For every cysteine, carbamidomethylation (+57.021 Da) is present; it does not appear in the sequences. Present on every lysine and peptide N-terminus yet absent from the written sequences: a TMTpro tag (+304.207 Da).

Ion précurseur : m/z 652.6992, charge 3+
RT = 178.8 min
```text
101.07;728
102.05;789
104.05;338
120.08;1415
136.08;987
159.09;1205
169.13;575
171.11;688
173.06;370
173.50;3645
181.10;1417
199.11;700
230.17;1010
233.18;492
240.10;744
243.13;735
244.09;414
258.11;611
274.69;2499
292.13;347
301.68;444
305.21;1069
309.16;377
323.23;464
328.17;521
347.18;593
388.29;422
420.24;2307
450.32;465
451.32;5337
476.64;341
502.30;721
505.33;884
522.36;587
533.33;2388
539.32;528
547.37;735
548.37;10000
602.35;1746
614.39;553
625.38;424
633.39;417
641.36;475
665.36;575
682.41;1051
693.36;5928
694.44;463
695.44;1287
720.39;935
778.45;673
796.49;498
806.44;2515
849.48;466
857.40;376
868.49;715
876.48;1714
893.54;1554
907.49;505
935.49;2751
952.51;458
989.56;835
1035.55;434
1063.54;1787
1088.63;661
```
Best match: DICIEQPTFPK (very strong)
Mods: only the fixed ones; Theoretical neutral mass: 1955.0683 Da; Precursor mass error: +3.8 ppm; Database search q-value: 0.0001; Observed mass: 1955.076 Da; Residues whose order the peaks leave open: none
Peak annotations: 101.07 -> Q immonium, 102.05 -> E immonium, 120.08 -> F immonium, 171.11 -> int. PT-CO, 181.10 -> int. PT-H2O, 199.11 -> int. PT, 240.10 -> int. EQ-H2O, 243.13 -> int. IE, 258.11 -> int. EQ, 274.69 -> y2++, 305.21 -> cleaved tag, 420.24 -> b1+, 451.32 -> y1+, 502.30 -> y6-H2O++, 505.33 -> a2+, 533.33 -> b2+, 548.37 -> y2+, 665.36 -> a3+, 693.36 -> b3+, 695.44 -> y3+, 778.45 -> a4+, 796.49 -> y4+, 806.44 -> b4+, 893.54 -> y5+, 907.49 -> a5+, 935.49 -> b5+, 1035.55 -> a6+, 1063.54 -> b6+
Apparently also in the isolation window: SIQADGLVWGSSK/3 at m/z 652.71, with 625.38 -> y3+, 633.39 -> b3+, 682.41 -> y4+, 868.49 -> y5+, 876.48 -> b6+, 989.56 -> b7+, 1088.63 -> b8+

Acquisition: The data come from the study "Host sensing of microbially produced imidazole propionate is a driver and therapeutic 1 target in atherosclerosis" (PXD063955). The sample derives from Mus musculus. The digesting enzyme was trypsin. How were the spectra acquired? On Orbitrap Fusion, using HCD.